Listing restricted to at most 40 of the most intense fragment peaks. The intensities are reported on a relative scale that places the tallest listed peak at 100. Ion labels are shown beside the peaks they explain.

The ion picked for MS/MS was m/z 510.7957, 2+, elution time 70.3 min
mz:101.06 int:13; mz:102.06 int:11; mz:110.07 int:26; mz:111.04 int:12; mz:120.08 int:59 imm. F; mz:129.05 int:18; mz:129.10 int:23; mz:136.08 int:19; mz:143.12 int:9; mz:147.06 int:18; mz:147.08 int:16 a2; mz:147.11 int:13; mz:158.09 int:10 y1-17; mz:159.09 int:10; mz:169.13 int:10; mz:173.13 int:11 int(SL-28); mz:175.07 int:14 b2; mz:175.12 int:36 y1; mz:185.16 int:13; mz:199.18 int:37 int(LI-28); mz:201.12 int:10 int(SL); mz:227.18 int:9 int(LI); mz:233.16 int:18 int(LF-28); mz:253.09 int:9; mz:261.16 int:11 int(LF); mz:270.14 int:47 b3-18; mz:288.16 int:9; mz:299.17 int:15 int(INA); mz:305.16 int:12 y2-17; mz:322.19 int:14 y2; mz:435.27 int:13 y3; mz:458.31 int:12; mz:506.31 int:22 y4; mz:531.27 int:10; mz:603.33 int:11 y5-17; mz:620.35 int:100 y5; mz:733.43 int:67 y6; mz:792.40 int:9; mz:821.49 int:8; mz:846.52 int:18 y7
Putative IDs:
- SSLINALFR 99%
Molecular formula: C46H77N13O13
Theoretical neutral mass: 1019.5764 Da
Share of listed intensity explained: 69%
Bond coverage: 7 of 8
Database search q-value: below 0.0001
Neutral mass: 1019.577 Da

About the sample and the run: Origin (species): Drosophila melanogaster. Enzyme: trypsin. The fragmentation method was HCD, and the measurements were made on Q Exactive.